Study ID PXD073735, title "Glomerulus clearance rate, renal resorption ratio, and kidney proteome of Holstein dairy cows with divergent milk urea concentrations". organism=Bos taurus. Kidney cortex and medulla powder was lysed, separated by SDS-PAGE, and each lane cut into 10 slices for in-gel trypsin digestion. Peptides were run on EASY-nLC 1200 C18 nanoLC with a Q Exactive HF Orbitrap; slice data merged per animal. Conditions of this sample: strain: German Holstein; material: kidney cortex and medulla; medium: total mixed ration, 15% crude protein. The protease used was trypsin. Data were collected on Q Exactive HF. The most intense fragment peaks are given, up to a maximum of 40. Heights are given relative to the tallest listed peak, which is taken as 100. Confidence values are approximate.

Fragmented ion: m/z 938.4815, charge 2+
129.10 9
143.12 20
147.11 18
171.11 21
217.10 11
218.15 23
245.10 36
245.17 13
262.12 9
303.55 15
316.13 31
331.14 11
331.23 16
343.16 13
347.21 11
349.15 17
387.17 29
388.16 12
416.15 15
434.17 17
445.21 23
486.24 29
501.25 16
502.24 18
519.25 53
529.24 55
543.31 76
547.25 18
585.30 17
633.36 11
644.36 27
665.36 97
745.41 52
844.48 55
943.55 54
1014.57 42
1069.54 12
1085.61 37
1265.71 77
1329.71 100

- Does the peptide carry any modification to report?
  Yes. Reportable: deamidation on N4 and oxidation on M8.

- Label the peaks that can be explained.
  147.11,y1
218.15,y2
331.23,y3
543.31,y5
644.36,y6
745.41,y7
844.48,y8
943.55,y9
1014.57,y10
1085.61,y11
1329.71,y13
665.36,y13^2+
171.11,b2
343.16,b4
547.25,b6
129.10,y1-18
1265.71,y13-64
633.36,y13-64^2+
529.24,b6-18
143.12,a2
519.25,a6
245.10,PM(ox) internal
316.13,PM(ox)A internal
387.17,PM(ox)AA internal
486.24,PM(ox)AAV internal
585.30,PM(ox)AAVV internal

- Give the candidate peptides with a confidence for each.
  GIGN(deam)GFPM(ox)AAVVTTPDIAK
P(correct): 95%
Alternatives: nothing close

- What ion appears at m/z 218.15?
  Assignment for m/z 218.15: y2, i.e. the last 2 residues (AK), charge 1+.

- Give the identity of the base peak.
  m/z 1329.71 corresponds to y13, i.e. the last 13 residues (PMAAVVTTPDIAK), charge 1+.

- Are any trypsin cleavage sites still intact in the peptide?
  No.